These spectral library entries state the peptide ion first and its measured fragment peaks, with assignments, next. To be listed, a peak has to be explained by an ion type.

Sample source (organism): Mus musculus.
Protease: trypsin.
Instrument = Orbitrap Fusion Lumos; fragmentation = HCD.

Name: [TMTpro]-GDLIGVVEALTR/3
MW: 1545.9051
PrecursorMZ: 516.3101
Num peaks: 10
175.119 26 y1
460.289 30 y4
477.264 52 b2
589.332 43 y5
590.346 100 b3
688.401 41 y6
703.436 21 b4
760.452 48 b5
844.489 29 y8
859.519 18 b6
Assignment confidence: confident, 99%

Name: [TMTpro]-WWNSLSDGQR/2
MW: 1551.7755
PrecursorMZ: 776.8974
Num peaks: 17
158.092 7 y1-NH3
159.091 6 immonium W
175.119 28 y1
305.214 35 intact tag
343.172 5 y3-NH3
360.199 100 y3
463.300 15 a1
491.295 20 b1
649.371 6 a2
675.344 5 y6
677.376 6 b2
762.374 7 y7
791.418 6 b3
876.419 12 y8
878.449 10 b4
1062.493 22 y9
1193.597 8 b7
Assignment confidence: confident, 99%

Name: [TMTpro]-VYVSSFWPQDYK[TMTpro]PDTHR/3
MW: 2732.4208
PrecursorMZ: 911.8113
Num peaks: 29
110.071 35 immonium H
120.081 50 immonium F
136.076 17 immonium Y
158.092 11 y1-NH3
159.092 69 immonium W
175.119 72 y1
305.215 82 intact tag
312.178 13 y2
341.146 9 internal PQD
376.288 40 a1
404.283 80 b1
413.226 100 y3
539.352 9 a2
567.346 64 b2
610.840 13 y7 2+
625.305 40 y5
666.415 51 b3
711.396 10 internal DYK[TMTpro]
753.445 21 b4
780.909 21 y10 2+
822.469 27 b5-H2O
840.481 35 b5
936.512 17 internal PQDYK[TMTpro]
969.538 25 b6-H2O
987.545 20 b6
1220.668 25 y7
1335.689 11 y8
1560.815 37 y10
1561.810 40 y10 M+1
Assignment confidence: confident, 99%

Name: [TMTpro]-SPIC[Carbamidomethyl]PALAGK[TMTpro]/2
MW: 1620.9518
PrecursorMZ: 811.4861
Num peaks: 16
305.215 24 intact tag
364.252 20 a1
371.175 15 internal PIC[Carbamidomethyl]
392.247 100 b1
442.214 10 internal IC[Carbamidomethyl]PA
451.320 30 y1
508.341 40 y2
574.390 16 a3
579.381 34 y3
602.382 30 b3
692.464 17 y4
734.418 12 a4
762.414 25 b4
860.553 45 y6
930.506 13 b6
1020.580 14 y7
Assignment confidence: confident, 99%